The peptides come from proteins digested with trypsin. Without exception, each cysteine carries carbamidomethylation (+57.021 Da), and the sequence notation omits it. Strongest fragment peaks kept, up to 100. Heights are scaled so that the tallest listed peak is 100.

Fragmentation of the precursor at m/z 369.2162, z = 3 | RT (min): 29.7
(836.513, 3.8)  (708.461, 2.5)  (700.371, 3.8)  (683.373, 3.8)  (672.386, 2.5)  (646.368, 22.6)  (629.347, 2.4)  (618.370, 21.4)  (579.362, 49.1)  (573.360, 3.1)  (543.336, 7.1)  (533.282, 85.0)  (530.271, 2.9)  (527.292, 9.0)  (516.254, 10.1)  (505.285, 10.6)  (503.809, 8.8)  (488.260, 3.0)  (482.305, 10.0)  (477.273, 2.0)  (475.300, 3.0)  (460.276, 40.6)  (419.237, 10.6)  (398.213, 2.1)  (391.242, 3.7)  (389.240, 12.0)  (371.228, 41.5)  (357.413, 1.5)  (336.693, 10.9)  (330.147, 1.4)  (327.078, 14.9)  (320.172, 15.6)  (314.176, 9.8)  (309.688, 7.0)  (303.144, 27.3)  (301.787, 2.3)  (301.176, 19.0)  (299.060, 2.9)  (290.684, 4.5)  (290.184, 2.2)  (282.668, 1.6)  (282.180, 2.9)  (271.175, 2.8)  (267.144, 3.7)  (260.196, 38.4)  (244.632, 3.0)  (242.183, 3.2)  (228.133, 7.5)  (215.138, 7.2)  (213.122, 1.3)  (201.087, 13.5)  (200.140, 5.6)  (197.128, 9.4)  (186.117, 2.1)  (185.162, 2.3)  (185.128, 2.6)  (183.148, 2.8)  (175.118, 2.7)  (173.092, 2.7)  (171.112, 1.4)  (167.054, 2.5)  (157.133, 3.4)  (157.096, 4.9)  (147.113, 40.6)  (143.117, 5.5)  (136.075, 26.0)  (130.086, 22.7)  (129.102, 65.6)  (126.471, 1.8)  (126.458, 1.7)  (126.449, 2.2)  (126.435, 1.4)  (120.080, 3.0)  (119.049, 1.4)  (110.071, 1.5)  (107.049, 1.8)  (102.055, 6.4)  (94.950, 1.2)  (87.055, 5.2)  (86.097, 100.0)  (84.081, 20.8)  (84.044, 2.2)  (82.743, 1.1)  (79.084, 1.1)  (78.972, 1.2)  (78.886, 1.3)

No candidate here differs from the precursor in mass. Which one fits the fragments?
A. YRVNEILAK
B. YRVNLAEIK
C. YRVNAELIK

B, sequence YRVNLAEIK.

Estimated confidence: 99%
Identified fragments: L/I immonium = 86.097, b(4) = 533.282, y(1)-H2O = 129.102, y(3)-H2O = 371.228, y(4) = 460.276, y(1) = 147.113, y(2) = 260.196, b(2)-NH3 = 303.144, Y immonium = 136.075, y(1)-NH3 = 130.086, b(5) = 646.368, a(5) = 618.370, K-NH3 immonium = 84.081, b(2) = 320.172, internal AE = 201.087, y(3) = 389.240, b(3) = 419.237, a(4) = 505.285, b(4)-NH3 = 516.254, internal NL = 228.133, E immonium = 102.055, internal NL-CO = 200.140, N immonium = 87.055, b(6)-NH3 = 700.371, a(3) = 391.242, b(4) 2+ = 267.144, internal LA-CO = 157.133, y(5) = 573.360, internal AE-CO = 173.092, internal LA = 185.128, b(5)-NH3 = 629.347, E-H2O immonium = 84.044, y(3)-H2O 2+ = 186.117